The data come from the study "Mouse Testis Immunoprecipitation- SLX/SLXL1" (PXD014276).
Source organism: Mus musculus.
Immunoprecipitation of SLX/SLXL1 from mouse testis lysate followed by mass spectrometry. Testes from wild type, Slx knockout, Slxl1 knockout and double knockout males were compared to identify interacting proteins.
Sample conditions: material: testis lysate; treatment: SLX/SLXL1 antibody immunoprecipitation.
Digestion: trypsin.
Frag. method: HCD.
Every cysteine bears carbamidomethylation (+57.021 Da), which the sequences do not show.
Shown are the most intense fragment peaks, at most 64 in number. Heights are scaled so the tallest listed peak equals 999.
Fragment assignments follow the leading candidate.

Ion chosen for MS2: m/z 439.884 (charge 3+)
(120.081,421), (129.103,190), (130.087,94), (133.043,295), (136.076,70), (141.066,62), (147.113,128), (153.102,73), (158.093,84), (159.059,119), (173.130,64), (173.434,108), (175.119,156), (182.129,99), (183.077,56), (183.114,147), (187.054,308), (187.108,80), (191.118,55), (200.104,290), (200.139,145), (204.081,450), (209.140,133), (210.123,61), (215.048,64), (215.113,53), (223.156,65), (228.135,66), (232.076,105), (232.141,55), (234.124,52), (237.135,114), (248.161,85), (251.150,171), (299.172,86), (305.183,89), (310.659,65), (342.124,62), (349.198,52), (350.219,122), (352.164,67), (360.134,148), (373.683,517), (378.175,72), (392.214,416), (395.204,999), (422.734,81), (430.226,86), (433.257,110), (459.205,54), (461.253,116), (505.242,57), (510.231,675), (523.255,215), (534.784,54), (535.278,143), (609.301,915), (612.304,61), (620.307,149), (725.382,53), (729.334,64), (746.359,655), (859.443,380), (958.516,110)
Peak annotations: y1 +R = 175.119, y2 +G = 232.141, y3 +Y = 395.204, y4 +D = 510.231, y5 +V = 609.301, y6 +H = 746.359, y6^2 = 373.683, y7 +L = 859.443, y7^2 = 430.226, y8 +V = 958.516, b2 +CA = 232.076, b3 +Q = 360.134, b4 +V = 459.205, y1-NH3 = 158.093, y2-NH3 = 215.113, y3-NH3 = 378.175, y6-NH3 = 729.334, y9-H2O^2 = 534.784, y9-NH3^2 = 535.278, b3-H2O = 342.124, a1 = 133.043, a2 = 204.081, int. AQ = 200.104, int. QV-CO = 200.139, int. HV-CO = 209.140, int. LH-CO = 223.156, int. QV = 228.135, int. HV = 237.135, int. LH = 251.150, int. AQV = 299.172, int. VLH = 350.219, int. HVD = 352.164, imm Y = 136.076
Interpretation: CAQVLHVDYGR
Certainty: confident
Alternative assignments: n/a
Calculated mass: 1316.6296 Da
Share of listed intensity explained: 67%
Bond coverage: 9 of 10
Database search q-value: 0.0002
Protein match: Tudor domain-containing protein 6 (Tdrd6, P61407)
Protein's organism: Mus musculus
Measured neutral mass: 1316.630 Da
Order taken from the database: C1-A2
Looks chimeric with: EKKEDIFASSPMSGTK/4 at m/z 439.47, with y1 = 147.113, y2 = 248.161, y3 = 305.183, y4 = 392.214, y5 = 523.255, y6 = 620.307